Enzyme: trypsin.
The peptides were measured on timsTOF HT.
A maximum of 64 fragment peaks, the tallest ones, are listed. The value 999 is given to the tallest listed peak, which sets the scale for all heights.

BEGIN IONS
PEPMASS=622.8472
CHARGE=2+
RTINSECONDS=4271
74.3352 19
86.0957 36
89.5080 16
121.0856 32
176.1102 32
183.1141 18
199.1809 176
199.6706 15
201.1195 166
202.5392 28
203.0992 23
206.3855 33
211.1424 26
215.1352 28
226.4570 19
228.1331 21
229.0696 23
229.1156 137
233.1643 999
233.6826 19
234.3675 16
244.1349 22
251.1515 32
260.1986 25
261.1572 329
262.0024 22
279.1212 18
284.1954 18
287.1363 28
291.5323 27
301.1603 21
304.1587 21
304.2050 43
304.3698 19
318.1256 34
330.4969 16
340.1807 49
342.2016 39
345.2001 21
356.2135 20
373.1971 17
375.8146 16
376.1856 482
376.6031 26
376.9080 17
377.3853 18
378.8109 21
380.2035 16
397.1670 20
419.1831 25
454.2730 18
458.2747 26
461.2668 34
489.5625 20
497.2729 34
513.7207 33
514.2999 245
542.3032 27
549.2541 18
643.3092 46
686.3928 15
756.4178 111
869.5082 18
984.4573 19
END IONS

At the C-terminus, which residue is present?
Arginine, written R.

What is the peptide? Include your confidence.
FLDLLEPLER
Confidence: fairly confident

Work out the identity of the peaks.
86.0957 [immonium L/I], 211.1424 [int. PL], 229.1156 [int. LD], 233.1643 [a2], 261.1572 [b2], 287.1363 [y2-NH3], 304.1587 [y2], 342.2016 [int. LDL], 356.2135 [int. LLE], 376.1856 [b3], 497.2729 [y4-NH3], 514.2999 [y4], 756.4178 [y6], 869.5082 [y7]

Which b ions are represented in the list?
b2 and b3.